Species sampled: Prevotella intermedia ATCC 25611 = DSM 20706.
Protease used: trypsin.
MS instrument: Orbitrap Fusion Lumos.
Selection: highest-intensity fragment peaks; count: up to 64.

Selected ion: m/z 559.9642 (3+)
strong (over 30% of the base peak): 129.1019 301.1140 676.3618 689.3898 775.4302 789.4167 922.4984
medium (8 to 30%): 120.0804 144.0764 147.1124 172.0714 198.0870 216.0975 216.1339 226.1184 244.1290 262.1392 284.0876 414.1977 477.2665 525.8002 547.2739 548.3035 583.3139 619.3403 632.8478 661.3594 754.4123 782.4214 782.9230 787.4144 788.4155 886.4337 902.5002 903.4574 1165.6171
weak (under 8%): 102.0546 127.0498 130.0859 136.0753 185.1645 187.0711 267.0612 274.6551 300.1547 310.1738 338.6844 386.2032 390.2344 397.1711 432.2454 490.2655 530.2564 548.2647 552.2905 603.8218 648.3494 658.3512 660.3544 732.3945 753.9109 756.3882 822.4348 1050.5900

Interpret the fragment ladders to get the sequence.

Precursor m/z = 559.9642, charge = 3+, neutral mass = 1676.871 Da.

Series: y; read from: C-terminus; start: water plus a proton (19.018):
y1 147.1124: +128.0946 = K
y2 262.1392: +115.0268 = D
y3 390.2344: +128.0952 = K
y4 477.2665: +87.0321 = S
y5 548.3035: +71.0370 = A
y6 619.3403: +71.0368 = A
y7 676.3618: +57.0215 = G
y8 775.4302: +99.0684 = V
y9 922.4984: +147.0682 = F
y10 1050.5900: +128.0916 = K
y11 1165.6171: +115.0271 = D
From: last y ion; to: whole peptide (MH+); difference: 512.26 = an unread stretch

Here is the b series, read from the N-terminus and starting from a proton (1.007):
b2 172.0714: +171.0641 = possibly G + N
b3 301.1140: +129.0426 = E
b4 414.1977: +113.0837 = L/I
b ion 756.3882: +342.1905 = possibly R + W
b ion 903.4574: +147.0692 = F

Joining the ladders at b 414.1977 and y 1165.6171: 99.07 = V

That gives <171.0641>ELVDKFVGAASKDK; these steps do not settle the rest. L is written for L/I.

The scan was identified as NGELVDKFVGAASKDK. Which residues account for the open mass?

NG weighs 171.064, for the gap of 171.0641.
The peptide's calculated mass is 1676.873 Da.

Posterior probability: 99%
Ions assigned: y7 (676.3618), b3 (301.1140), y1-H2O (129.1019), y13 2+ (689.3898), y8 (775.4302), y9 (922.4984), b2 (172.0714), y12 2+ (632.8478), immonium F (120.0804), y5 (548.3035), y4 (477.2665), y11 2+ (583.3139), y15 2+ isotope (782.9230), b8 (903.4574), y2-H2O (244.1290), y1 (147.1124), y15 2+ (782.4214), b4 (414.1977), y10 2+ (525.8002), int(SK) (216.1339), y6 (619.3403), b8-NH3 (886.4337), a2 (144.0764), y2 (262.1392), b3-NH3 (284.0876), y11 (1165.6171), y14 2+ isotope (754.4123), y7 2+ (338.6844), y7-H2O (658.3512), int(VDKF) (490.2655), immonium E (102.0546), y14 2+ (753.9109), b7 (756.3882), y3 (390.2344), y1-NH3 (130.0859), int(GEL) (300.1547), a4 (386.2032), int(GE) (187.0711), y10 (1050.5900), b4-NH3 (397.1711), y5 2+ (274.6551), y6 2+ (310.1738)